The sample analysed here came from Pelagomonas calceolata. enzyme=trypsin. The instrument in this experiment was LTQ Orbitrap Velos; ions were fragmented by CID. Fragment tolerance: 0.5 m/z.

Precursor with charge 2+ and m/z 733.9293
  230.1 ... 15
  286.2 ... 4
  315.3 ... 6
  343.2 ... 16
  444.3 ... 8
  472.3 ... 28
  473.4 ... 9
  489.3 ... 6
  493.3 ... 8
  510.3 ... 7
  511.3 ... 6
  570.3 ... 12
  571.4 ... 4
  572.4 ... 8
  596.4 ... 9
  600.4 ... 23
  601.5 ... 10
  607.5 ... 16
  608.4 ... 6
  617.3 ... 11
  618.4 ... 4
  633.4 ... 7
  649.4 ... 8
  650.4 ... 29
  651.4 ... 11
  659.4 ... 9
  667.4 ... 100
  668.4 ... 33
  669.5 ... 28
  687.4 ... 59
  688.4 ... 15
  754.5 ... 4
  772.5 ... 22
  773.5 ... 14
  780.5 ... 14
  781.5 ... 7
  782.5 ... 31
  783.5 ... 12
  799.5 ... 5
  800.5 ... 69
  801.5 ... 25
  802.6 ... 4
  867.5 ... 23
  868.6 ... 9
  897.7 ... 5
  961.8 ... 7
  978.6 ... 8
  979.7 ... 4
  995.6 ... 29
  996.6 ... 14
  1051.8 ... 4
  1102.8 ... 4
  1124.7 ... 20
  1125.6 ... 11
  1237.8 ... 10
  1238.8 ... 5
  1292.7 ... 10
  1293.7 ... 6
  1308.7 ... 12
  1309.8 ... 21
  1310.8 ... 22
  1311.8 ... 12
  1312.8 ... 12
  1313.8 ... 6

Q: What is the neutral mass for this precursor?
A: Applying (m/z − 1.00728) × 2 yields 1465.844 Da.

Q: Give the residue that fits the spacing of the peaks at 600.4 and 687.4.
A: Between the peaks lies a gap of 87.0, matching serine (S), for which the residue mass is 87.0.

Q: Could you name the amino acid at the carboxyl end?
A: R = arginine.

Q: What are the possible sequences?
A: {"(+229.16)-LEQSLPPGLQR": "99%"}

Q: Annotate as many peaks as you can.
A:
- 286.2: y2-NH3
- 315.3: a1
- 343.2: b1
- 444.3: a2
- 472.3: b2
- 473.4: y4
- 489.3: y9-H2O++
- 570.3: y5
- 571.4: y5 isotope
- 572.4: a3
- 600.4: b3
- 601.5: b3 isotope
- 649.4: y6-H2O
- 650.4: y6-NH3
- 651.4: y6-NH3 isotope
- 659.4: a4
- 667.4: y6
- 668.4: y6 isotope
- 687.4: b4
- 688.4: b4 isotope
- 772.5: a5
- 780.5: y7
- 781.5: y7 isotope
- 782.5: b5-H2O
- 800.5: b5
- 801.5: b5 isotope
- 867.5: y8
- 868.6: y8 isotope
- 897.7: b6
- 978.6: y9-NH3
- 979.7: y9-NH3 isotope
- 995.6: y9
- 996.6: y9 isotope
- 1051.8: b8
- 1124.7: y10
- 1125.6: y10 isotope
- 1292.7: b10
- 1293.7: b10 isotope